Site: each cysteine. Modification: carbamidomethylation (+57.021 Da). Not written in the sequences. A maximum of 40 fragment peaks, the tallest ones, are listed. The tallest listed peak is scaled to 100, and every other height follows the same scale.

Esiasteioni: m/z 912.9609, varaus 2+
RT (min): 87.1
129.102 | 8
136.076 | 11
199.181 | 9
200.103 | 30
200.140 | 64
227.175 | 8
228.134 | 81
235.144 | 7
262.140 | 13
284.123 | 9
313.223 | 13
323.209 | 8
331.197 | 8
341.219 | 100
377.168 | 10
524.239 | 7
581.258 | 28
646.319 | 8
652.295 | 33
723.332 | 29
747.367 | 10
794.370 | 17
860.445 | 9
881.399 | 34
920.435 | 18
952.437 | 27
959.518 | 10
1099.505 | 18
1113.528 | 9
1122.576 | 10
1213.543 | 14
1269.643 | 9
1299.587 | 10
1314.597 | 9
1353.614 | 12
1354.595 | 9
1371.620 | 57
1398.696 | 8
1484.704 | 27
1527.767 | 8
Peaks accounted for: y2 (262.140) | y3 (377.168) | y4 (524.239) | y5 (581.258) | y6 (652.295) | y7 (723.332) | y8 (794.370) | y9 (881.399) | y10 (952.437) | y11 (1099.505) | y12 (1213.543) | y13 (1314.597) | y14 (1371.620) | y15 (1484.704) | b2 (228.134) | b3 (341.219) | y1-H2O (129.102) | y14-H2O (1353.614) | y14-NH3 (1354.595) | b3-H2O (323.209) | a2 (200.140) | a3 (313.223) | int LL-CO (199.181) | int AAG (200.103) | int LL (227.175)
ID: NLLIGTNFASAAAGFDDK
Confidence: very strong
Calculated mass: 1823.9054 Da; Share of listed intensity explained: 82%; Bonds covered: 15 of 17; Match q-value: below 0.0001; Species: Solanum lycopersicum; Neutral mass: 1823.907 Da

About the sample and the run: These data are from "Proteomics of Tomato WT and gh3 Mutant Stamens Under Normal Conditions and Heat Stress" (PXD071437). Species: Solanum lycopersicum. Experimental condition: strain: Micro-Tom; material: stamens from 10 mm floral buds. Digestion: trypsin. Instrument: Q Exactive.